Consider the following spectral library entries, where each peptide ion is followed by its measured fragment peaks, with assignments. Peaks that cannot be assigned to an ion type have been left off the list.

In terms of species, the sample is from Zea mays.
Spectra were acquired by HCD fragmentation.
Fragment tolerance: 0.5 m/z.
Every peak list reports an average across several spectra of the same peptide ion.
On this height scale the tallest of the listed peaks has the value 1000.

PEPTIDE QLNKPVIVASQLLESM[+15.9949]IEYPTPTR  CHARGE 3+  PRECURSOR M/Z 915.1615
175.12 <237> (y1),
286.21 <79> (y5++),
356.26 <153> (b3),
373.27 <286> (y3),
482.49 <189> (b9++),
571.45 <1000> (y5),
572.46 <357> (y5 isotope),
637.65 <125> (b12-H2O++),
734.50 <842> (y6),
735.51 <331> (y6 isotope),
793.59 <160> (b7),
863.55 <455> (y7),
864.58 <256> (y7 isotope),
874.65 <63> (b8-H2O),
875.61 <171> (b8-NH3 or b16-H2O++),
892.69 <146> (b8),
946.67 <71> (b9-NH3),
963.70 <103> (b9),
976.63 <266> (y8),
977.63 <172> (y8 isotope),
1050.70 <139> (b10),
1123.58 <99> (y9),
1178.77 <99> (b11),
1179.75 <54> (b11 isotope),
1210.68 <196> (y10),
1211.72 <128> (y10 isotope),
1274.86 <113> (b12-NH3),
1339.70 <188> (y11),
1340.70 <125> (y11 isotope),
1452.82 <118> (y12)
Chance of being right: 99%

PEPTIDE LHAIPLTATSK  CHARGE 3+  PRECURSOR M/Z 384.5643
129.12 <349> (y1-H2O),
147.07 <263> (y1),
233.11 <48> (b2-H2O),
234.14 <498> (y2),
251.16 <468> (b2),
294.13 <90> (a3),
317.22 <76> (y3-H2O),
322.20 <1000> (b3),
335.09 <320> (y3),
406.22 <164> (y4),
435.25 <521> (b4),
436.29 <61> (b4 isotope),
507.32 <243> (y5),
508.33 <53> (y5 isotope),
532.38 <120> (b5)
Chance of being right: 99%